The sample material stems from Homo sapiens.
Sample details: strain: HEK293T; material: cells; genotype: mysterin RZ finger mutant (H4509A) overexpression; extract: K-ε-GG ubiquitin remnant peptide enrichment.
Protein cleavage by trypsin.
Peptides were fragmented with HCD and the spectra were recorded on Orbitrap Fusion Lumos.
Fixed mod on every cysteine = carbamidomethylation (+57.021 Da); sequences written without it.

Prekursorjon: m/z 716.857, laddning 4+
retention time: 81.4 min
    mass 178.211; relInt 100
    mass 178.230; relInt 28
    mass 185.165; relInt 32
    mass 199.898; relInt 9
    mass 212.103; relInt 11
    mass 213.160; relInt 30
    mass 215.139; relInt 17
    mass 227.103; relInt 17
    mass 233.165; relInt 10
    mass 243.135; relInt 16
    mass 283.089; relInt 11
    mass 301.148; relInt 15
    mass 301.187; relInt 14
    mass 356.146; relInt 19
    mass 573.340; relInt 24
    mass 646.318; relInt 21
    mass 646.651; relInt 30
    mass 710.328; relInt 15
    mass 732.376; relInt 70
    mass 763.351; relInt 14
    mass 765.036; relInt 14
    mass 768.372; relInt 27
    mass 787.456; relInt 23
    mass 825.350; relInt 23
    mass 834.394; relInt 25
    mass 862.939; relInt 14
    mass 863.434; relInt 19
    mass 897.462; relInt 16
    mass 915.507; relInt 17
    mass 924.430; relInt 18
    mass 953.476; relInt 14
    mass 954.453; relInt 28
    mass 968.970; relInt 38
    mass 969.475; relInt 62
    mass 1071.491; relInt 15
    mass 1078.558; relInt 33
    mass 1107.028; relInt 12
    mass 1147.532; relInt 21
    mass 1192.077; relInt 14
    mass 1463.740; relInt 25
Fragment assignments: y3+ +GPK (301.19), y8+ (768.37), y9+ +W (954.45), y13+ (1463.74), y13++ (732.38), y16++ +GGF (862.94), y18++ +PD (968.97), y18+++ (646.32), b2+ +VL (213.16), b5+ +VFN (573.34), a2+ (185.17), int(PEE) (356.15), y18+++ isotope (646.65), y16++ isotope (863.43), y18++ isotope (969.48)
Peptide: VLVFNPEEPDGGFPGLK[GG]WGGTHDGPK
Conf.: 90%
PTMs: a diglycine remnant of ubiquitin on K17; Intensity explained: 47%; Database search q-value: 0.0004; Protein match: Kinesin-like protein KIF18B (KIF18B, Q86Y91); Protein's organism: Homo sapiens; Precursor neutral mass: 2863.399 Da; Order not shown by the fragments: V1-L2, V3-N5, P6-E8, P9-D10, G11-F13, P14-K17, G19-D23, G24-K26